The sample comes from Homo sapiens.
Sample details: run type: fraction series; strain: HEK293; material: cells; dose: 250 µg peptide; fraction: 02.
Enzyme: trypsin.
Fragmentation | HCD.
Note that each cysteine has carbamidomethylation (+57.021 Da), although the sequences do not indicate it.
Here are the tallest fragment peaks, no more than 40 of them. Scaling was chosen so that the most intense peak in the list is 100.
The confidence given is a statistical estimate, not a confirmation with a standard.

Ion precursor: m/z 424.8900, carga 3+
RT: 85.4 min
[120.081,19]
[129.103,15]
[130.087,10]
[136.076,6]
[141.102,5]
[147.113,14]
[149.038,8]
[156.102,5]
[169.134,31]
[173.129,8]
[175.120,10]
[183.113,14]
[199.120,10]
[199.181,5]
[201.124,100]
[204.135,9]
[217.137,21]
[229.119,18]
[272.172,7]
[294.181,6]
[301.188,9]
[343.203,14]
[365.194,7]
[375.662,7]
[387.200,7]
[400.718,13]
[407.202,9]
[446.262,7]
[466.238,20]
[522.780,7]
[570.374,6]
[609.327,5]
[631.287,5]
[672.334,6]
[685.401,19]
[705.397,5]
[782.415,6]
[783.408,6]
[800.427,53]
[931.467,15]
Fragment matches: {"129.103": "y1-H2O+", "130.087": "y1-NH3+", "147.113": "y1+", "201.124": "a2+", "204.135": "y2+", "229.119": "b2+", "301.188": "y3+", "343.203": "y6++", "400.718": "y7++", "466.238": "y8++", "522.780": "y9++", "570.374": "y5+", "685.401": "y6+", "782.415": "y7-H2O+", "783.408": "y7-NH3+", "800.427": "y7+", "931.467": "y8+"}
Peptide call: DLLMN[Deamidated]DRLPGK, 0.99
Mods: deamidation on N5
Precursor mass error: -4.9 ppm
Backbone bonds with an ion: 8 of 10
Protein: Sister chromatid cohesion protein PDS5 homolog B (PDS5B, Q9NTI5)
Residues: 796-806